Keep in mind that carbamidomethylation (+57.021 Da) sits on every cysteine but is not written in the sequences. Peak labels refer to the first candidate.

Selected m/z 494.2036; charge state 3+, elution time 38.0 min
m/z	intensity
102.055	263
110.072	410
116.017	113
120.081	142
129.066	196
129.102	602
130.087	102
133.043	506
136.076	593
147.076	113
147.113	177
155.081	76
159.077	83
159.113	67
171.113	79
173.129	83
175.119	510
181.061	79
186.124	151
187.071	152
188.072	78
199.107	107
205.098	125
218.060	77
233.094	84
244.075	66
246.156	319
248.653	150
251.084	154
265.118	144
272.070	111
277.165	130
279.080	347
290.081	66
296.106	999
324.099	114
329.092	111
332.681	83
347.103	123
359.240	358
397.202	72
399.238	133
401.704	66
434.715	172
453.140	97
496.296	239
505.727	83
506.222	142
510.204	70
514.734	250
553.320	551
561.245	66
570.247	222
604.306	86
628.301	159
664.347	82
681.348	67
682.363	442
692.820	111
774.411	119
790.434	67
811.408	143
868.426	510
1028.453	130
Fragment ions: imm(E) = 102.055 | imm(H) = 110.072 | a1 = 133.043 | imm(Y) = 136.076 | int GE-CO = 159.077 | y1 = 175.119 | int GE = 187.071 | int CG = 218.060 | y2 = 246.156 | y4^2 = 248.653 | int EC-H2O = 272.070 | y5^2 = 277.165 | int EC = 290.081 | a2 = 296.106 | b2 = 324.099 | int ECG-H2O = 329.092 | y6-H2O^2 = 332.681 | int ECG = 347.103 | y3 = 359.240 | y7-H2O^2 = 397.202 | y8^2 = 434.715 | b3 = 453.140 | y4 = 496.296 | y9-H2O^2 = 505.727 | y9-NH3^2 = 506.222 | y9^2 = 514.734 | y5 = 553.320 | y10-H2O^2 = 570.247 | y6-H2O = 664.347 | y6 = 682.363 | y7 = 811.408 | y8 = 868.426 | y9 = 1028.453
Candidate sequences:
- CYECGEEGHLAR (secure)
PTMs: only the fixed ones | Elemental formula: C59H89N19O22S2 | Precursor error: +1.3 ppm | Intensity explained: 67% | Backbone bonds with an ion: 10 of 11 | Neutral mass: 1479.589 Da | Order not fixed by the main ion series: C1-Y2

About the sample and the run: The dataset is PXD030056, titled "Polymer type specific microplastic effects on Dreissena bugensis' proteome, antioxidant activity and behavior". The analysed material came from Dreissena rostriformis bugensis. Experimental condition: material: digestive gland. Protease for the digest: trypsin. The instrument in this experiment was Q Exactive HF-X.